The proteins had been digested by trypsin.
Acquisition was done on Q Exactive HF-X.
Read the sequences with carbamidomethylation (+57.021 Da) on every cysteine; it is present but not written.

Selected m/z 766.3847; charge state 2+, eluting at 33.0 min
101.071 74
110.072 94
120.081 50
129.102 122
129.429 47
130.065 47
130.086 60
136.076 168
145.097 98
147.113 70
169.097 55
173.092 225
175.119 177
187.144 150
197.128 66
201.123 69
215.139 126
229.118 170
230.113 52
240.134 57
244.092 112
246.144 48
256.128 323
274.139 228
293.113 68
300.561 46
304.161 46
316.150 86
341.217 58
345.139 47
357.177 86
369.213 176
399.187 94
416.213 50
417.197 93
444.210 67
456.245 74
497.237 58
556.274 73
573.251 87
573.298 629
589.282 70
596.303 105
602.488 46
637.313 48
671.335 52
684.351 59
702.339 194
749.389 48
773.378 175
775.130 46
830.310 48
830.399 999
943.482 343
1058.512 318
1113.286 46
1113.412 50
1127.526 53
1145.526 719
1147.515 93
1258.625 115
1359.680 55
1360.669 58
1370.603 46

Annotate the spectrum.
175.119 y1 +R | 304.161 y2 +E | 573.298 y5 +PAT | 702.339 y6 +E | 773.378 y7 +A | 830.399 y8 +G | 943.482 y9 +L | 1058.512 y10 +D | 1258.625 y12 +LS | 1359.680 y13 +T | 173.092 b2 +TA | 274.139 b3 +T | 589.282 b6 +LSD | 556.274 y5-NH3 | 1127.526 y11-H2O | 671.335 y13-H2O++ | 256.128 b3-H2O | 369.213 b4-H2O | 456.245 b5-H2O | 684.351 b7-H2O | 145.097 a2 | 246.144 a3 | 169.097 int PA | 187.144 int TL-CO | 197.128 int TL-H2O | 201.123 int LS | 215.139 int TL | 229.118 int DL | 316.150 int LSD | 357.177 int DLGA | 399.187 int EPAT | 417.197 int TLSD

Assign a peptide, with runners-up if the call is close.
TATLSDLGAEPATER - 99%